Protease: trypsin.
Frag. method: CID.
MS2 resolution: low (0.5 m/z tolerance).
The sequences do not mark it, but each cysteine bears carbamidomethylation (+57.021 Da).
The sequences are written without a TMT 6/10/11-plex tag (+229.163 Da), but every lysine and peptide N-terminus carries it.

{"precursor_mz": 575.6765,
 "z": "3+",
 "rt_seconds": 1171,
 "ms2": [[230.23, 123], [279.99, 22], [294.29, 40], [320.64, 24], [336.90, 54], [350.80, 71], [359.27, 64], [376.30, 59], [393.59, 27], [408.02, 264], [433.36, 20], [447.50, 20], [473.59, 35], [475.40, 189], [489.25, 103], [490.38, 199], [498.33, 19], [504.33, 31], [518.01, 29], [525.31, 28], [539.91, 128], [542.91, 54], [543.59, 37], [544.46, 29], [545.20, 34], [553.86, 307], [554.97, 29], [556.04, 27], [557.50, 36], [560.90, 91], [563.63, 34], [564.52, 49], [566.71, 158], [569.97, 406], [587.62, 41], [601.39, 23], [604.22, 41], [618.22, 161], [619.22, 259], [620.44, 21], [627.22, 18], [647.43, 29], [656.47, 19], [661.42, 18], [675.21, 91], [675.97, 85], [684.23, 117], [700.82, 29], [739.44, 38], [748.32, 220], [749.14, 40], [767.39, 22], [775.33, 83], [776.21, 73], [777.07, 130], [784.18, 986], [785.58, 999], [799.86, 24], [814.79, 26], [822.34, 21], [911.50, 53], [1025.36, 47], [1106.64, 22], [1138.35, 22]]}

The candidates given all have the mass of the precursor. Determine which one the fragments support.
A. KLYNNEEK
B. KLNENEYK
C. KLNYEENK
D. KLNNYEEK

C, peptide KLNYEENK. The b and y ions that match come to 11 for A, 12 for B, 19 for C and 12 for D.

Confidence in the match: very high
Fragment matches:
ion	m/z
y1+	376.30
y2+	490.38
y3+	619.22
y4+	748.32
y5+	911.50
y6+	1025.36
b1++	294.29
b2++	350.80
b3++	408.02
b4++	489.25
b5+	1106.64
b5++	553.86
b6++	618.22
b7++	675.21
y1-NH3+	359.27
y3-H2O+	601.39
y7-H2O++	560.90
y4+ isotope	749.14